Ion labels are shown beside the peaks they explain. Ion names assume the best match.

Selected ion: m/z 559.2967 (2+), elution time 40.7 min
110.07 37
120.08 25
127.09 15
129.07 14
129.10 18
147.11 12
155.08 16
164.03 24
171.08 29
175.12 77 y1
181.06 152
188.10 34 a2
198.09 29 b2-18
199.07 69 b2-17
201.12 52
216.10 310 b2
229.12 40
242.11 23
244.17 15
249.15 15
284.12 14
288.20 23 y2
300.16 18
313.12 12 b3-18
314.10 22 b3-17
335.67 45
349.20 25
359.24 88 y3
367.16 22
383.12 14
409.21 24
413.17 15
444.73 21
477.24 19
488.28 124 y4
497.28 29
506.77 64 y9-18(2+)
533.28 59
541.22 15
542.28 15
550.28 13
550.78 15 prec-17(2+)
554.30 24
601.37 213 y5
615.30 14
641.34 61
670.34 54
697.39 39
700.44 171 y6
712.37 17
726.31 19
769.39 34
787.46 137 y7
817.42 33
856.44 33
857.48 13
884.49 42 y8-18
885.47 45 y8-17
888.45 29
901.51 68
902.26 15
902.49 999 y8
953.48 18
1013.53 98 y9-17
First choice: SQN(deam)SVLEAIR (99%)
PTMs: deamidation on N3 | Chemical formula: C46H80N14O18 | Monoisotopic mass: 1116.5775 Da | Matched intensity: 66% | Backbone bonds with an ion: 8 of 9 | Measured neutral mass: 1116.579 Da

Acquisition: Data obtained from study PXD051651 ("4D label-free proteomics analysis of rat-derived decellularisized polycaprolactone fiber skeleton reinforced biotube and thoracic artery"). Sample: Rattus norvegicus. Sample conditions: material: decellularized polycaprolactone fiber reinforced biotube. Proteolysis: trypsin. Instrument: Orbitrap Fusion; fragmentation: HCD.